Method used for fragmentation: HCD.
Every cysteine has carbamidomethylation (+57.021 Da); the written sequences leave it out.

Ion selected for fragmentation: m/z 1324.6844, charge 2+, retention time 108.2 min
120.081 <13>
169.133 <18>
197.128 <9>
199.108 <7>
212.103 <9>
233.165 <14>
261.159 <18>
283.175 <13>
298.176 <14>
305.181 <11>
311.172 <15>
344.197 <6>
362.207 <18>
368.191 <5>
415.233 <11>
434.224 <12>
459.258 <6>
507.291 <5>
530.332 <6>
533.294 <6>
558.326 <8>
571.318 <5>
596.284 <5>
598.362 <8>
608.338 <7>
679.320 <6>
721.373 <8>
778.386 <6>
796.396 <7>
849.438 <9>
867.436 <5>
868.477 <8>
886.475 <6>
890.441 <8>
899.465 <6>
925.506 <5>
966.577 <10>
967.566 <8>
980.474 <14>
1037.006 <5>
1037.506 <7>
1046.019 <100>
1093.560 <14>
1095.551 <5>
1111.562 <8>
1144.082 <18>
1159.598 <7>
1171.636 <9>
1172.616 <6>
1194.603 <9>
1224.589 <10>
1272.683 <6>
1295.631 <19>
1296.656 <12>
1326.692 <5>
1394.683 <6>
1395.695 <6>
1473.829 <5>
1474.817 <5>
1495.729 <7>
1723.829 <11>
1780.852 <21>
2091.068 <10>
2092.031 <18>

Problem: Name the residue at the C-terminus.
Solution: Lysine, i.e. K.

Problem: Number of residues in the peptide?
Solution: Peptide length = 26 residues.

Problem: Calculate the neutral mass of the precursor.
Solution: 2647.354 Da, the result of (m/z minus 1.00728) times 2.

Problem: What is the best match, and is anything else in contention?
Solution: FITPVPGGVGPMTVAMLMQSTVESAK, firm

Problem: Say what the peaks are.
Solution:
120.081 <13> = imm(F)
169.133 <18> = internal-PV-CO
197.128 <9> = internal-PV
199.108 <7> = internal-TP
212.103 <9> = internal-PGG
233.165 <14> = a2
261.159 <18> = b2
283.175 <13> = n/a
298.176 <14> = internal-TPV
305.181 <11> = y3
311.172 <15> = internal-VPGG
344.197 <6> = b3-H2O
362.207 <18> = b3
368.191 <5> = internal-PGGVG
415.233 <11> = n/a
434.224 <12> = y4
459.258 <6> = b4
507.291 <5> = internal-PVPGGV
530.332 <6> = a5
533.294 <6> = y5
558.326 <8> = b5
571.318 <5> = n/a
596.284 <5> = n/a
598.362 <8> = n/a
608.338 <7> = n/a
679.320 <6> = n/a
721.373 <8> = y7
778.386 <6> = n/a
796.396 <7> = n/a
849.438 <9> = y8
867.436 <5> = n/a
868.477 <8> = b9
886.475 <6> = n/a
890.441 <8> = n/a
899.465 <6> = n/a
925.506 <5> = b10
966.577 <10> = n/a
967.566 <8> = n/a
980.474 <14> = y9
1037.006 <5> = y21-H2O++
1037.506 <7> = y21-NH3++
1046.019 <100> = y21++
1093.560 <14> = y10
1095.551 <5> = y22++
1111.562 <8> = n/a
1144.082 <18> = y23++
1159.598 <7> = n/a
1171.636 <9> = n/a
1172.616 <6> = n/a
1194.603 <9> = y24++
1224.589 <10> = y11
1272.683 <6> = n/a
1295.631 <19> = y12
1296.656 <12> = n/a
1326.692 <5> = n/a
1394.683 <6> = y13
1395.695 <6> = y13 M+1
1473.829 <5> = n/a
1474.817 <5> = n/a
1495.729 <7> = y14
1723.829 <11> = y16
1780.852 <21> = y17
2091.068 <10> = y21
2092.031 <18> = n/a

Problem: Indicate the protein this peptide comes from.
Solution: C-1-tetrahydrofolate synthase, cytoplasmic (MTHFD1, P11586), residues 267 to 292.

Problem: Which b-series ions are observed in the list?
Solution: b2, b3, b4, b5, b9 and b10.